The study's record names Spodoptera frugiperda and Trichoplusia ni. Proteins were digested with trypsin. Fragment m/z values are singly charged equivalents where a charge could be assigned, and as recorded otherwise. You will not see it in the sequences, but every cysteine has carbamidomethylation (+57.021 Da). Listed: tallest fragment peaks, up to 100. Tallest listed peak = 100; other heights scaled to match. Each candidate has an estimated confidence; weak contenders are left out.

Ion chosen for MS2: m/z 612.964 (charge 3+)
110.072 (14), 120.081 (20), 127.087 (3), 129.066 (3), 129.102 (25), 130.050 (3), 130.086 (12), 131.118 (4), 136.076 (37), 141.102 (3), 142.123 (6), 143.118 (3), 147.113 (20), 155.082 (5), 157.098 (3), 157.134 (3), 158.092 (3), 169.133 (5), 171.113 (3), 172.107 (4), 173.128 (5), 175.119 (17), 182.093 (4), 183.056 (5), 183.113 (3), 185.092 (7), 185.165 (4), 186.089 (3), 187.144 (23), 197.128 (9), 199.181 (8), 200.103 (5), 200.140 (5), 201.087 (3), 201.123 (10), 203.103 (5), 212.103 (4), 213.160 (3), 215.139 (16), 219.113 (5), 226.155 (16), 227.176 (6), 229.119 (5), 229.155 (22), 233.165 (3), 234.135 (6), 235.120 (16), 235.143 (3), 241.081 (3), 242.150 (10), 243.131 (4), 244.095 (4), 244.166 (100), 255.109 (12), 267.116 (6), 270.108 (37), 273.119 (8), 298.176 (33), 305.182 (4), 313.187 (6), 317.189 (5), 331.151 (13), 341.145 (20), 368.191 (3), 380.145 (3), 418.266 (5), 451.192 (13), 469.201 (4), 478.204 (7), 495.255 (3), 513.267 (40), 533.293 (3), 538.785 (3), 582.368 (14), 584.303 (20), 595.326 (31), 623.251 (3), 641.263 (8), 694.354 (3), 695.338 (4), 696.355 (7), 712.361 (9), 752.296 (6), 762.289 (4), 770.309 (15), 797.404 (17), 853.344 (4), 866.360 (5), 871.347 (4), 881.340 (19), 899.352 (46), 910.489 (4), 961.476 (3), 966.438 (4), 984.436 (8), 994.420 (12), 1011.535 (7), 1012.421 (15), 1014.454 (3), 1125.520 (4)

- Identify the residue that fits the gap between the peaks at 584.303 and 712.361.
  Observed difference: 128.058. Matching residue: glutamine (Q). Residue mass: 128.059.

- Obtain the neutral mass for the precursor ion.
  1835.870 Da, i.e. (m/z − 1.00728) × 3.

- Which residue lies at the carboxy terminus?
  Lysine (K).

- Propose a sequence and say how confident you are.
  HPNEYEELLQAPGDPK
P(correct): 99%

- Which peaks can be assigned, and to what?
  m/z 110.072: imm H
m/z 127.087: internal PG-CO
m/z 129.102: y1-H2O+
m/z 130.086: y1-NH3+
m/z 136.076: imm Y
m/z 147.113: y1+
m/z 155.082: internal PG
m/z 172.107: internal QA-CO
m/z 199.181: internal LL-CO
m/z 200.103: internal QA
m/z 212.103: internal PN
m/z 226.155: y2-H2O+
m/z 227.176: internal LL
m/z 235.120: b2+
m/z 242.150: internal LQ
m/z 244.095: internal NE
m/z 244.166: y2+
m/z 270.108: internal PGD
m/z 313.187: internal LQA
m/z 331.151: b3-H2O+
m/z 341.145: internal PNE
m/z 478.204: b4+
m/z 495.255: y5-H2O+
m/z 513.267: y5+
m/z 584.303: y6+
m/z 623.251: b5-H2O+
m/z 641.263: b5+
m/z 694.354: y7-H2O+
m/z 695.338: y7-NH3+
m/z 712.361: y7+
m/z 752.296: b6-H2O+
m/z 762.289: internal PNEYEE
m/z 770.309: b6+
m/z 881.340: b7-H2O+
m/z 899.352: b7+
m/z 994.420: b8-H2O+
m/z 1125.520: b9+

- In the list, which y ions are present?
  y1, y2, y5, y6 and y7.

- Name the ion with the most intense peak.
  Peak m/z 244.166 -> y2+: the last 2 residues (PK), charge 1+.

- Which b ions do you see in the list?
  b2, b4, b5, b6, b7 and b9.